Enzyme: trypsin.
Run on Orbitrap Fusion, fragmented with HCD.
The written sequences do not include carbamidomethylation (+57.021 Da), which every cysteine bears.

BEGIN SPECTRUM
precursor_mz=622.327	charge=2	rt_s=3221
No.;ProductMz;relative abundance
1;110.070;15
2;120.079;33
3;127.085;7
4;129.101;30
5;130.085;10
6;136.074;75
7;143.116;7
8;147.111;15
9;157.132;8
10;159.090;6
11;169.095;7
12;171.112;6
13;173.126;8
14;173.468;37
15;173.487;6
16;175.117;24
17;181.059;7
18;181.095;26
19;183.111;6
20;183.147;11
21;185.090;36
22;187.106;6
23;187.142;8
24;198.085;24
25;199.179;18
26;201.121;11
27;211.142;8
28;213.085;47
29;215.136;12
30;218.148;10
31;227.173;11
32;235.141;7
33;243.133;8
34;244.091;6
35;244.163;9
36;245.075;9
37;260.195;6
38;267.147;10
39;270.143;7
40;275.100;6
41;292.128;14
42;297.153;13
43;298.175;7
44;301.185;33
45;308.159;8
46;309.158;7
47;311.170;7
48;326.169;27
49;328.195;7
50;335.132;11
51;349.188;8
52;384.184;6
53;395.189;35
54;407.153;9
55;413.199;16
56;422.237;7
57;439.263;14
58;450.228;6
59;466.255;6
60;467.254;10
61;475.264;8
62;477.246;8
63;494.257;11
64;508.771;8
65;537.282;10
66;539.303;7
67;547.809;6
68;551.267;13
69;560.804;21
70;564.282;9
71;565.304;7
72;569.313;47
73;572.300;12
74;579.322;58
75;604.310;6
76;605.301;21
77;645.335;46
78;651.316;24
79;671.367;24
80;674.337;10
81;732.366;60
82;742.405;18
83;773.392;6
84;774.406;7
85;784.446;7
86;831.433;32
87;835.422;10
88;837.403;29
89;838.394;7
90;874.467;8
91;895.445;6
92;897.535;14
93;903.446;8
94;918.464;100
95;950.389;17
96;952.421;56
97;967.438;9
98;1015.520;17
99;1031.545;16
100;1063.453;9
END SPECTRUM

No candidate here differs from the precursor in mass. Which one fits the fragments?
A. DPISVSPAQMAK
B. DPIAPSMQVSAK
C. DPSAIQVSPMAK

DPISVSPAQMAK, option A.

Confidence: 90%
Fragment ions:
m/z 129.10: y_1-H2O
m/z 130.09: y_1-NH3
m/z 147.11: y_1
m/z 185.09: a_2
m/z 201.12: y_2-NH3
m/z 213.09: b_2
m/z 218.15: y_2
m/z 297.15: int PAQ
m/z 298.18: a_3
m/z 308.16: b_3-H2O
m/z 326.17: b_3
m/z 349.19: y_3
m/z 384.18: int SPAQ
m/z 395.19: b_4-H2O
m/z 413.20: b_4
m/z 477.25: y_4
m/z 494.26: b_5-H2O
m/z 645.34: y_6
m/z 732.37: y_7
m/z 831.43: y_8
m/z 895.45: b_9
m/z 918.46: y_9
m/z 1031.55: y_10